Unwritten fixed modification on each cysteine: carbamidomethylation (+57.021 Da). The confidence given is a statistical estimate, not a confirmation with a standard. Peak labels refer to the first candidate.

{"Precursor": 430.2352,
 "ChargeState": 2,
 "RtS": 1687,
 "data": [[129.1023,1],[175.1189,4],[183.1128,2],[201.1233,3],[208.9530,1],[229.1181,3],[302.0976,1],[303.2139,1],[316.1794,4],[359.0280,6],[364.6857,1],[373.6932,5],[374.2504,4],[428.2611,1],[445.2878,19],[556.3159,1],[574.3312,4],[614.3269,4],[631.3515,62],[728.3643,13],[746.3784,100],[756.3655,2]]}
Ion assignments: 175.1189 is y1; 303.2139 is y2; 374.2504 is y3; 445.2878 is y4; 574.3312 is y5; 631.3515 is y6; 316.1794 is y6^2+; 746.3784 is y7; 373.6932 is y7^2+; 229.1181 is b2; 428.2611 is y4-NH3; 556.3159 is y5-H2O; 614.3269 is y6-NH3; 728.3643 is y7-H2O; 364.6857 is y7-H2O^2+; 201.1233 is a2; 302.0976 is internal-DGE
Plausible peptides: {"IDGEAAKR": "99%"}
Bond coverage: 7 of 7
Protein match: Uncharacterized protein (CHLRE_09g398700v5, A0A2K3DCZ6)
Position in protein: 178-185
Organism: Chlamydomonas reinhardtii
Neutral mass: 858.456 Da

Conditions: Sample from Chlamydomonas reinhardtii. Experimental condition: material: isolated lipid droplets; treatment: nitrogen starvation; genotype: abhd1-1 knockout. The sample was digested using trypsin. Recorded on Q Exactive HF.